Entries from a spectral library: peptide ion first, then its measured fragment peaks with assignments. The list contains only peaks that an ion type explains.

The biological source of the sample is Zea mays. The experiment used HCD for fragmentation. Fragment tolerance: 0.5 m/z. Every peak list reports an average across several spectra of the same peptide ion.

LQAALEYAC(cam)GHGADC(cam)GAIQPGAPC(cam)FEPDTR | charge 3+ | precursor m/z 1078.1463
175.21: 9 (y1)
225.21: 8 (b2-NH3)
242.22: 27 (b2)
276.23: 70 (y2)
313.28: 16 (b3)
384.31: 10 (b4)
488.34: 26 (y4)
489.31: 11 (y4 iso1)
497.39: 17 (b5)
511.54: 25 (y8++)
609.47: 9 (b6-NH3)
617.45: 11 (y5)
624.09: 29 (y11++)
764.47: 13 (y6)
765.51: 8 (y6 iso1)
873.71: 11 (b17++)
924.55: 8 (y7)
972.48: 10 (y18-H2O++)
1021.56: 60 (y8)
1022.53: 47 (y8 iso1)
1149.59: 11 (y10)
1150.56: 9 (y10 iso1)
1197.68: 23 (b11-NH3)
1246.64: 100 (y11)
1247.62: 91 (y11 iso1)
1357.69: 11 (y12-NH3)
1358.70: 10 (y12-NH3 iso1)
1368.90: 15 (y25++)
1374.73: 9 (y12)
How sure: firm, 99%